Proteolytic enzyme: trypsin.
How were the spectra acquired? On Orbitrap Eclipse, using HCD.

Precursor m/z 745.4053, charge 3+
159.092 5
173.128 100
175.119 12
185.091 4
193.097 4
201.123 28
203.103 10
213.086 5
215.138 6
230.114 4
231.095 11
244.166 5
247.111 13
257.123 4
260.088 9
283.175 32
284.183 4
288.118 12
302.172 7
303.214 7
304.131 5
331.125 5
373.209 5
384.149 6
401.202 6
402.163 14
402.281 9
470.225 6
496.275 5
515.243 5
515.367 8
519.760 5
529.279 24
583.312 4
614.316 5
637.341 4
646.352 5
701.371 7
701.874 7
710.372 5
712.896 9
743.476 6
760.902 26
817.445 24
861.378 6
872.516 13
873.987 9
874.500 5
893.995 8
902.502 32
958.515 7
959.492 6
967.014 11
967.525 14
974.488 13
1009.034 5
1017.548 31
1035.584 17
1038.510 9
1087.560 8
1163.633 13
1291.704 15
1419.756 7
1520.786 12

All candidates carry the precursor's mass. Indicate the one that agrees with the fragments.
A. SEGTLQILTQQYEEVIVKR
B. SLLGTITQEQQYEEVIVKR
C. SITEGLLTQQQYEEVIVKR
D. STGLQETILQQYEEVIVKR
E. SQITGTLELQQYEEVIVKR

C, peptide SITEGLLTQQQYEEVIVKR.

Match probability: 99%
Ion assignments:
y1 175.119
y2 303.214
y3 402.281
y4 515.367
y6 743.476
y7 872.516
y8 1035.584
y9 1163.633
y10 1291.704
y10++ 646.352
y11 1419.756
y11++ 710.372
y12 1520.786
y12++ 760.902
y13++ 817.445
y14++ 873.987
y15++ 902.502
y16++ 967.014
y17++ 1017.548
b2 201.123
b3 302.172
y10-H2O++ 637.341
y11-H2O++ 701.371
y11-NH3++ 701.874
y15-NH3++ 893.995
y16-NH3++ 958.515
y17-NH3++ 1009.034
b5-H2O 470.225
b6-H2O 583.312
a2 173.128
internal-TE-CO 203.103
internal-TE-H2O 213.086
internal-IT 215.138
internal-TQ 230.114
internal-TE 231.095
internal-QQ 257.123
internal-TEG 288.118
internal-ITEG 401.202